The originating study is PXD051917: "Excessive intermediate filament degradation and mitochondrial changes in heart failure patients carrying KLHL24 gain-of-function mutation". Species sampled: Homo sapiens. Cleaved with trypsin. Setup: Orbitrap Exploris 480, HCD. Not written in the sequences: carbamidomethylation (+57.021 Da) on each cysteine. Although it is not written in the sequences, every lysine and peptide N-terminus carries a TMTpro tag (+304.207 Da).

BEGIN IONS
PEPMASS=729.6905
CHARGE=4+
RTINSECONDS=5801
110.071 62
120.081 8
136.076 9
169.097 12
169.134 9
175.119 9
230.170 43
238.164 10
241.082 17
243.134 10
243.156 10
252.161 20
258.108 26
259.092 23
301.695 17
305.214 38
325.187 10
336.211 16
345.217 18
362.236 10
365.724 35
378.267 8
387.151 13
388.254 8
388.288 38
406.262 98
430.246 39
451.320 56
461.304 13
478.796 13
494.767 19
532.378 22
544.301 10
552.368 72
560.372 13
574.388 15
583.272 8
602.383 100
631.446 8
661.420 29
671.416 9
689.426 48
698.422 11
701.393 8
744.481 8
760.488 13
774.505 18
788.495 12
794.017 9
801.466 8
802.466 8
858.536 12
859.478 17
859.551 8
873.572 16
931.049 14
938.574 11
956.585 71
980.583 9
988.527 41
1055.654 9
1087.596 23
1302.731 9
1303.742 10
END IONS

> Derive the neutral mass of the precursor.
Multiplying (m/z − 1.00728) by 4 gives a neutral mass of 2914.733 Da.

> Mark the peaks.
m/z 451.320: y1+
m/z 552.368: y2+
m/z 689.426: y3+
m/z 345.217: y3++
m/z 788.495: y4+
m/z 956.585: y6+
m/z 478.796: y6++
m/z 1055.654: y7+
m/z 744.481: y8++
m/z 794.017: y9++
m/z 858.536: y10++
m/z 406.262: b1+
m/z 602.383: b3+
m/z 859.478: b5+
m/z 988.527: b6+
m/z 1087.596: b7+
m/z 931.049: b11++
m/z 980.583: b12++
m/z 671.416: y3-H2O+
m/z 336.211: y3-H2O++
m/z 938.574: y6-H2O+
m/z 378.267: a1+
m/z 574.388: a3+
m/z 169.097: internal-PA
m/z 241.082: internal-EE-H2O
m/z 243.134: internal-IE
m/z 258.108: internal-QE
m/z 259.092: internal-EE
m/z 325.187: internal-PVQ
m/z 387.151: internal-QEE
m/z 532.378: internal-VK
m/z 583.272: internal-PVQEE
m/z 631.446: internal-VKV
m/z 661.420: internal-EVK
m/z 760.488: internal-EVKV
m/z 774.505: internal-IEVK
m/z 110.071: imm(H)
m/z 305.214: intact tag

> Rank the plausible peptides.
TPVQEEVIEVKVPAVHTK, 99%

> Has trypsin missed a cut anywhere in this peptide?
Yes, 1; the enzyme did not cut after K11.

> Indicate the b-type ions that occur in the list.
b1, b3, b5, b6, b7, b11 and b12.

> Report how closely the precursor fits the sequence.
Using the theoretical m/z of 729.6901, one obtains an error of +0.5 ppm.

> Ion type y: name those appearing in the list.
y1, y2, y3, y4, y6, y7, y8, y9 and y10.